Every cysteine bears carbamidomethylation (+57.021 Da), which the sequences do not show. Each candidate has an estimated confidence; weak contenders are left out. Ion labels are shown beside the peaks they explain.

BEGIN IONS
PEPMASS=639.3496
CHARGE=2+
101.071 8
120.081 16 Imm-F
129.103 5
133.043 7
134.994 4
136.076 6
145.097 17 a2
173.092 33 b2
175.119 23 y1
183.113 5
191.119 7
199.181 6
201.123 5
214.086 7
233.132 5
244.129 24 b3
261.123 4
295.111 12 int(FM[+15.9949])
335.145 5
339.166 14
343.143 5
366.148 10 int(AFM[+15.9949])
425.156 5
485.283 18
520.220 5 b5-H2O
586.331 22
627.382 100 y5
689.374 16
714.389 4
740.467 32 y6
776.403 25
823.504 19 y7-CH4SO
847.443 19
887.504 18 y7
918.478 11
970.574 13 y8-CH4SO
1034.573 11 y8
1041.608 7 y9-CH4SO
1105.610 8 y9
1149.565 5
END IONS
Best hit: TAAFM[+15.9949]IPIIER
Match probability: 0.99
Modified residues: oxidation on M5
Chemical formula: C58H96N14O16S
Monoisotopic mass: 1276.6849 Da
Explained intensity: 62%
Cleavages seen: 6 of 10
Source protein: ATP-dependent RNA helicase DRS1 (DRS1, P32892)
Residues: 282-292
Protein's organism: Saccharomyces cerevisiae
Residues the ladder does not order: T1-A2, P7-E10

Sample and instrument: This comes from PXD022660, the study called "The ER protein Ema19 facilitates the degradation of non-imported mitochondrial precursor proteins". Species listed for the study: Chlamydomonas reinhardtii and Saccharomyces cerevisiae. Sample details: material: cell lysate; medium: full medium with 2% glucose; extract: GFP-Trap co-immunoprecipitation, on-bead tryptic digest. Protease: trypsin. The data come from Q Exactive HF. Peaks come from MaxQuant's processed lists, in which most multiply charged fragments are given as 1+.